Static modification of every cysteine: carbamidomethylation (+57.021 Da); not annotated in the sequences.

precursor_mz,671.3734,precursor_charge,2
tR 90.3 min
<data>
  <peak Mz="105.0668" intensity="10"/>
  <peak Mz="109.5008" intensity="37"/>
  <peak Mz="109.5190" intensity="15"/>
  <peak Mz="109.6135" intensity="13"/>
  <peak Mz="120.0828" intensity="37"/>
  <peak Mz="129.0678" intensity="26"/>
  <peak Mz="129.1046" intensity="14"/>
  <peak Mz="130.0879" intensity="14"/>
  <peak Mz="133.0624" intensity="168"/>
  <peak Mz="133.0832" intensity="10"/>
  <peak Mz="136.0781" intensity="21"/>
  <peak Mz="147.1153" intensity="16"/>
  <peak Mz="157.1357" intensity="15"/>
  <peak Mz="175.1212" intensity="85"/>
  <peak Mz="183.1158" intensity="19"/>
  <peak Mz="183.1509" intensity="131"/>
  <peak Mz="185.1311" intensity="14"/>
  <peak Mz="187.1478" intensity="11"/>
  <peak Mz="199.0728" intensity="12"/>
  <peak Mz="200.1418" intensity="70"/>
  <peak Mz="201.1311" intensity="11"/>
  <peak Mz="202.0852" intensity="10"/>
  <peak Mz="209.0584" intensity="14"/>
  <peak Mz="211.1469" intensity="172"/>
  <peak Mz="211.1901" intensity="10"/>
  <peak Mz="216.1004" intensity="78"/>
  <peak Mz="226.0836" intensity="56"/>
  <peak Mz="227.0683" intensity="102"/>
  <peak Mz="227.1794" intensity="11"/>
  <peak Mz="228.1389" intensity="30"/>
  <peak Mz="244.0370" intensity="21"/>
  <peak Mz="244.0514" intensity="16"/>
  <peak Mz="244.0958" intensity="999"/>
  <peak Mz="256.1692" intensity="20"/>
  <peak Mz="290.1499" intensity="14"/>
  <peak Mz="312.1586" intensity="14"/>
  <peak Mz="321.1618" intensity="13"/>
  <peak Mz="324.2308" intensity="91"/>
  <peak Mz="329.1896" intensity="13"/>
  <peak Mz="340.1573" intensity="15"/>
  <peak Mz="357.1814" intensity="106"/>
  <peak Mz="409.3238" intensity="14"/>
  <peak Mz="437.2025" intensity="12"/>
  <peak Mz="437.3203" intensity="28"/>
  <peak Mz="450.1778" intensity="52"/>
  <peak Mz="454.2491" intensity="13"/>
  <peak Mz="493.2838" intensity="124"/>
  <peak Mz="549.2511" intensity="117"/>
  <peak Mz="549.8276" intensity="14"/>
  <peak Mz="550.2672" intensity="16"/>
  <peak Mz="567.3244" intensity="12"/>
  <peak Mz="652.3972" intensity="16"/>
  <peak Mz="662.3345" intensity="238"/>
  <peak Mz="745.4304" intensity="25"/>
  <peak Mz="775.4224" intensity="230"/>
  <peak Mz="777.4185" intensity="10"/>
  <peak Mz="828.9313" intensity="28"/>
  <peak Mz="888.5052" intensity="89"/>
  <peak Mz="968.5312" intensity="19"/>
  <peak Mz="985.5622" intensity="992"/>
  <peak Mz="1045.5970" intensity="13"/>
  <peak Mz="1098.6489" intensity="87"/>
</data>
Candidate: DQLPLIIVCDR
Est. probability: 99%
Other contenders: nothing close
Formula: C58H100N16O18S
Calculated monoisotopic mass: 1340.7122 Da
Mass error: +14.9 ppm
Share of listed intensity explained: 82%
Bonds covered: 9 of 10
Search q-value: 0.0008
Stretches of unproven order: D1-Q2
Fragment ions: 175.1212: y1; 183.1509: LP-28 internal; 211.1469: LP internal; 216.1004: a2; 226.0836: b2-18; 227.0683: b2-17; 227.1794: LI internal; 244.0958: b2; 290.1499: y2; 324.2308: LPL internal; 329.1896: a3; 340.1573: b3-17; 357.1814: b3; 437.3203: LPLI internal; 450.1778: y3; 493.2838: y8(2+); 549.2511: y4; 549.8276: y9(2+); 567.3244: b5; 662.3345: y5; 775.4224: y6; 888.5052: y7; 968.5312: y8-17; 985.5622: y8; 1098.6489: y9

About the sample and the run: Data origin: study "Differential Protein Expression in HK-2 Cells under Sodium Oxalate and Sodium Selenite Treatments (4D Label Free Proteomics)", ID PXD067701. This one is from Homo sapiens. The sample: strain: HK-2; material: cells; treatment: sodium oxalate. Digestion protease: trypsin. Fragmentation: HCD; instrument: Q Exactive.